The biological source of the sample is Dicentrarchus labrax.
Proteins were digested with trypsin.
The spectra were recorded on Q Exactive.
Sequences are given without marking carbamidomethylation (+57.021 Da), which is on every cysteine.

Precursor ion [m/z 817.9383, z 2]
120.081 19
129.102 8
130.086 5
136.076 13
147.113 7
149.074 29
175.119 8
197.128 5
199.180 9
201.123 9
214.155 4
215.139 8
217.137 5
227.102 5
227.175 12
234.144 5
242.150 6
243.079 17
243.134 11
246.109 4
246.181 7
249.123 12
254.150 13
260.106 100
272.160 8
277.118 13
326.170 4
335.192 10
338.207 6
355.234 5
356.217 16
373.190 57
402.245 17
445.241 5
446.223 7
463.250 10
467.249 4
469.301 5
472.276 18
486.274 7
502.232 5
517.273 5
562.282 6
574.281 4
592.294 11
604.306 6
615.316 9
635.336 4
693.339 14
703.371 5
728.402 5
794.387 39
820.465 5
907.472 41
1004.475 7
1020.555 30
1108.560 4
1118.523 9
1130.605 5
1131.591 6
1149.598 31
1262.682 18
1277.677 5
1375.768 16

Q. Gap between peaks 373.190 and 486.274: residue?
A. A residue mass of 113.084, that of leucine or isoleucine (L/I), matches the observed gap of 113.084.

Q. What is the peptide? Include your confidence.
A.
  MQLLEIITTEQTSK (confidence 99%)

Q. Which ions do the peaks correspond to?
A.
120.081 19 none
129.102 8 y1-H2O
130.086 5 y1-NH3
136.076 13 none
147.113 7 y1
149.074 29 none
175.119 8 none
197.128 5 int(IT-H2O)
199.180 9 int(LL-CO)
201.123 9 none
214.155 4 int(QL-CO)
215.139 8 int(IT)
217.137 5 none
227.102 5 none
227.175 12 int(LL)
234.144 5 y2
242.150 6 int(QL)
243.079 17 b2-NH3
243.134 11 int(LE)
246.109 4 none
246.181 7 none
249.123 12 none
254.150 13 none
260.106 100 b2
272.160 8 none
277.118 13 none
326.170 4 none
335.192 10 y3
338.207 6 int(LLE-H2O)
355.234 5 int(QLL)
356.217 16 int(LLE)
373.190 57 b3
402.245 17 none
445.241 5 y4-H2O
446.223 7 y4-NH3
463.250 10 y4
467.249 4 none
469.301 5 int(LLEI)
472.276 18 none
486.274 7 b4
502.232 5 none
517.273 5 none
562.282 6 none
574.281 4 y5-H2O
592.294 11 y5
604.306 6 none
615.316 9 b5
635.336 4 none
693.339 14 y6
703.371 5 none
728.402 5 b6
794.387 39 y7
820.465 5 none
907.472 41 y8
1004.475 7 none
1020.555 30 y9
1108.560 4 none
1118.523 9 none
1130.605 5 none
1131.591 6 y10-H2O
1149.598 31 y10
1262.682 18 y11
1277.677 5 none
1375.768 16 y12

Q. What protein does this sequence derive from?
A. Trifunctional enzyme subunit alpha, mitochondrial (A0A8C4HAQ1), residues 500 to 513 (not unique: other genes encoding it, 7).

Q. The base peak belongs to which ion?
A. m/z 260.106 represents b2, namely the first 2 residues (MQ), charge 1+.

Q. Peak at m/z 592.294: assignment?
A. That's y5 at m/z 592.294, in other words the last 5 residues (EQTSK), charge 1+.

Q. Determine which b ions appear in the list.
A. b2, b3, b4, b5 and b6.